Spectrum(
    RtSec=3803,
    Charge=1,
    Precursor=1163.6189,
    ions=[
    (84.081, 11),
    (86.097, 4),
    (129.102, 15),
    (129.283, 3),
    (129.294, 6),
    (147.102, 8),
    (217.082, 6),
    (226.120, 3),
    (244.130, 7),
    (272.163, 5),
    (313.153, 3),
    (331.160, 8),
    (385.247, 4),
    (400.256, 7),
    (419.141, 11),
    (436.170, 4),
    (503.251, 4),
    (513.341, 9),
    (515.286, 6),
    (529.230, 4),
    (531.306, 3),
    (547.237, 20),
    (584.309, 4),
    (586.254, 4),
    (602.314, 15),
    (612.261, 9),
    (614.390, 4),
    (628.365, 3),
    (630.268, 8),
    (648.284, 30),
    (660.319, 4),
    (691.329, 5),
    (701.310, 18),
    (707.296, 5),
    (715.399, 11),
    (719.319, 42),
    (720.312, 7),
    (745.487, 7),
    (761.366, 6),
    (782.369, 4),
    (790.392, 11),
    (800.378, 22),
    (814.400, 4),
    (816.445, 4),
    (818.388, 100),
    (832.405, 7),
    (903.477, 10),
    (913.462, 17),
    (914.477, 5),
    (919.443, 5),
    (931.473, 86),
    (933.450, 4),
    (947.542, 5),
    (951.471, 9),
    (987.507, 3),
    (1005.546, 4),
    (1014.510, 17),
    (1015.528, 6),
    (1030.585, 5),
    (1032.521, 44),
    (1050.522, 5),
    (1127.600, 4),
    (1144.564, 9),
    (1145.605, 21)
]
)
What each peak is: y7 745.487; y9 +SD 947.542; b2 +SE 217.082; b4 +SD 419.141; b5 +K 547.237; b6 +T 648.284; b7 +A 719.319; b8 +V 818.388; b9 +L 931.473; b10 +T 1032.521; b5-H2O 529.230; b6-H2O 630.268; b7-H2O 701.310; b8-H2O 800.378; b9-H2O 913.462; b10-H2O 1014.510; a7 691.329; a8 790.392; a9 903.477; precursor-H2O 1145.605; int. DK 244.130; int. TAV 272.163; int. SDK-H2O 313.153; int. SDK 331.160; int. TAVL 385.247; int. KTAV 400.256; Imm-K-NH3 84.081; Imm-L/I 86.097
Top candidate: SESDKTAVLTL
Estimated confidence: 99%
Modified residues: none; Chemical formula: C49H86N12O20; Calculated mass: 1162.6081 Da; Precursor error: +3.0 ppm; Intensity explained: 72%; Cleavages seen: 8 of 10; Taxon: Homo sapiens

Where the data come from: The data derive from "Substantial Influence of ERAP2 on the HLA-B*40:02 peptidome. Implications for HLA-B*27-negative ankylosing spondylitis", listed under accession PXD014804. The sample was obtained from Homo sapiens. Experimental condition: strain: HMy2.C1R transfected with HLA-B*40:02; material: B lymphoblastoid cells; extract: HLA class I-bound peptides (W6/32 immunoaffinity, acid elution). No digest: the peptides were measured without adding a protease. Acquired on Q Exactive with HCD.